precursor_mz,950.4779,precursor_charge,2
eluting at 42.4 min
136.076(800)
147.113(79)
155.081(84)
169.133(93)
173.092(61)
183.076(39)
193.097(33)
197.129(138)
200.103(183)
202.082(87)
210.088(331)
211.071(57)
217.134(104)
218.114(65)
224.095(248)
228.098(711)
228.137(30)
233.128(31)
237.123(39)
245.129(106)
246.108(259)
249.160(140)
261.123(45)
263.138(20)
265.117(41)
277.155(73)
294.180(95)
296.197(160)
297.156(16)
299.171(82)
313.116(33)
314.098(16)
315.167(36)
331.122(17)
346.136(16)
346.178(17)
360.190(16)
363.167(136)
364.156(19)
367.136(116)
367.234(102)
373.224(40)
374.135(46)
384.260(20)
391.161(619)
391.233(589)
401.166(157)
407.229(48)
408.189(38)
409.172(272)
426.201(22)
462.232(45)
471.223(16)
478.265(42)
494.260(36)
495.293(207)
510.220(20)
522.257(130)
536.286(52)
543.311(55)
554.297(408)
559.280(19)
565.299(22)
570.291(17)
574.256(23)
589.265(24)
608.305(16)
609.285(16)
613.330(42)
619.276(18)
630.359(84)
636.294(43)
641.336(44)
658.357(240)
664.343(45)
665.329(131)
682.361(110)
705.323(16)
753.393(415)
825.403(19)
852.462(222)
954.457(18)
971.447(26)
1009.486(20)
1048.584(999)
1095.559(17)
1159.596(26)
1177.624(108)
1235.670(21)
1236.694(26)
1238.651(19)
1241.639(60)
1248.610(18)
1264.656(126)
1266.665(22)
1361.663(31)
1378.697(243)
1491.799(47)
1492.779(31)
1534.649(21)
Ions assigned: 147.11 y1; 294.18 y2; 391.23 y3; 554.30 y4; 682.36 y5; 753.39 y6; 852.46 y7; 1048.58 y9; 1177.62 y10; 1264.66 y11; 1378.70 y12; 1491.80 y13; 246.11 b2; 409.17 b3; 522.26 b4; 636.29 b5; 277.16 y2-NH3; 373.22 y3-H2O; 536.29 y4-H2O; 665.33 y5-NH3; 1361.66 y12-NH3; 228.10 b2-H2O; 391.16 b3-H2O; 619.28 b5-NH3; 705.32 b6-H2O; 218.11 a2; 494.26 a4; 608.31 a5; 169.13 int PV-CO; 197.13 int PV; 200.10 int AQ; 202.08 int NS; 217.13 int PF-CO; 233.13 int YP-CO; 237.12 int TY-CO; 245.13 int PF; 261.12 int YP; 265.12 int TY; 296.20 int PVV; 297.16 int LNS-H2O; 299.17 int VAQ; 313.12 int NSE-H2O; 315.17 int LNS; 331.12 int NSE; 363.17 int AQY; 367.23 int PVVA; 408.19 int YPF; 462.23 int VAQY; 495.29 int PVVAQ; 658.36 int PVVAQY; 136.08 Y immonium
ID: [Carbamidomethyl]-STYLNSEPVVAQYPFK, 0.75

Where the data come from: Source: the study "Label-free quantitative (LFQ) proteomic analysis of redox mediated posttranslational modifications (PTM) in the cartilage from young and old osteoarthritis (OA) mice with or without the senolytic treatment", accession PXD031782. Material from Mus musculus was analysed. The sample: strain: C57BL/6; material: knee joint cartilage; health: osteoarthritis (anterior cruciate ligament transection). enzyme=trypsin. Measurements were performed with Q Exactive HF as the instrument.